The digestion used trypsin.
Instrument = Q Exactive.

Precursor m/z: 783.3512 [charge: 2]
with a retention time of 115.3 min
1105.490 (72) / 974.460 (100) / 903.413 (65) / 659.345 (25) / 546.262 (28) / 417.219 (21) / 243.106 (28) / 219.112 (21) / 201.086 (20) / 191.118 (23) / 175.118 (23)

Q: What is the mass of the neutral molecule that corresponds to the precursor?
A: Evaluating 2 × (m/z − 1.00728) gives 1564.688 Da.

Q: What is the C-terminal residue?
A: Arginine [R].

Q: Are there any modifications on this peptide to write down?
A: No, there is none to report.

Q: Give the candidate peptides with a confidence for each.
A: AFNQMAEDIEQGGR
Reliability: 0.99

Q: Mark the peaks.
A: 974.460 is y9, 1105.490 is y10, 903.413 is y8, 546.262 is y5, 243.106 is NQ internal, 659.345 is y6, 175.118 is y1, 191.118 is a2, 417.219 is y4, 219.112 is b2, 201.086 is AE internal

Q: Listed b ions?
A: b2.